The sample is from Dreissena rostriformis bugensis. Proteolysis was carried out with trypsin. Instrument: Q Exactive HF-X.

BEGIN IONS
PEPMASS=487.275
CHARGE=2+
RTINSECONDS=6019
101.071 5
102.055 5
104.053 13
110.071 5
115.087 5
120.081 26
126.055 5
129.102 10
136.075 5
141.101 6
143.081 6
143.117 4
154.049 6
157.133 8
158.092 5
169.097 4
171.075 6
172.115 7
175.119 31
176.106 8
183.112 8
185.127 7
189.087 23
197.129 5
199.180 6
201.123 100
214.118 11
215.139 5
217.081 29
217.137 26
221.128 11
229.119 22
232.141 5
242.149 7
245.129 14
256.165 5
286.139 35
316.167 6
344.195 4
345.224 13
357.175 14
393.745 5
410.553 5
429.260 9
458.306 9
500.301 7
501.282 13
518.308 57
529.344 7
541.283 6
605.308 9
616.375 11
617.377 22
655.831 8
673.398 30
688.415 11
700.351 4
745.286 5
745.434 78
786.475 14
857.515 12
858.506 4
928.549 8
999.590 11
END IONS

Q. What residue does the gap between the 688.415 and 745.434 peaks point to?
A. The interval measures 57.019 and matches glycine (G), residue mass 57.021.

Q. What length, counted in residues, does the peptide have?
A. Peptide length = 9 residues.

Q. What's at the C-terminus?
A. Arginine, R.

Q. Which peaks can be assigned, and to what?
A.
- 175.119: y1
- 518.308: y4
- 617.377: y5
- 688.415: y6
- 745.434: y7
- 229.119: b2
- 286.139: b3
- 357.175: b4
- 158.092: y1-NH3
- 500.301: y4-H2O
- 501.282: y4-NH3
- 201.123: a2
- 197.129: internal-VP
- 242.149: internal-LGA
- 245.129: internal-PF
- 344.195: internal-VPF
- 120.081: imm(F)

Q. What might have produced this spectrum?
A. DLGAVPFVR
Posterior probability: 0.99
Runners-up: none in contention